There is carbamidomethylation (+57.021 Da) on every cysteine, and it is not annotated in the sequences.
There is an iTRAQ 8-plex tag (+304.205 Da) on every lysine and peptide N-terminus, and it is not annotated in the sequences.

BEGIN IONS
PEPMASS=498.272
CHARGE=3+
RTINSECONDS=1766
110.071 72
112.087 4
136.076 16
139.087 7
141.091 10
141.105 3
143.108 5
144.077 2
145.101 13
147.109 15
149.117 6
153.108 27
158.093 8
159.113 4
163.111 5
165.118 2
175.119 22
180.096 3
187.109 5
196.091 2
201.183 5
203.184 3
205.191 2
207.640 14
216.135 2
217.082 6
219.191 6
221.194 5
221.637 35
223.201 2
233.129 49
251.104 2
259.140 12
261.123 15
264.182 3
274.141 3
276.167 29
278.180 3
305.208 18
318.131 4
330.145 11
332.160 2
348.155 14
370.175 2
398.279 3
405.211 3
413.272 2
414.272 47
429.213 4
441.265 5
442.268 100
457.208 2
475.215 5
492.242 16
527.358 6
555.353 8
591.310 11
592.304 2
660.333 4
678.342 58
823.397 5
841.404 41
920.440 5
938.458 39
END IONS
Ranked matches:
  HIPYSVSETR (confidence 99%)
Modifications: only the fixed ones
Chemical formula: C59[13C]7H105N18[15N]O20
Theoretical neutral mass: 1491.7988 Da
Share of listed intensity explained: 78%
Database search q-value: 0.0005
Protein: Canopy FGF signaling regulator 4 (CNPY4, A0A452G4V9)
Residues: 82-91
Neutral mass: 1491.794 Da
Peak labels:
175.12	y1
276.17	y2
405.21	y3
492.24	y4
591.31	y5
678.34	y6
841.40	y7
938.46	y8
442.27	b1
221.64	b1^2
555.35	b2
278.18	b2^2
158.09	y1-17
259.14	y2-17
475.22	y4-17
660.33	y6-18
823.40	y7-18
920.44	y8-18
414.27	a1
527.36	a2
159.11	int SV-28
187.11	int SV
217.08	int SE
233.13	int PY-28
251.10	int YS
261.12	int PY
274.14	int SVS
318.13	int SET
330.15	int PYS-18
348.16	int PYS
110.07	imm H
112.09	imm R-17
136.08	imm Y

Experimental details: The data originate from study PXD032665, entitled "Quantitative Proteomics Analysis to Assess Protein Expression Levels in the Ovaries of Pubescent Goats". The biological material was derived from Capra hircus. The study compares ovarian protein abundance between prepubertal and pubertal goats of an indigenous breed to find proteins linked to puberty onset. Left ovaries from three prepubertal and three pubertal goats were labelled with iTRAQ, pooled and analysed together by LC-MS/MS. The sample: strain: Anhui white goat; material: ovary; itraq mix: prepubertal and pubertal ovaries. Proteins were proteolysed with trypsin. Recorded on Q Exactive HF.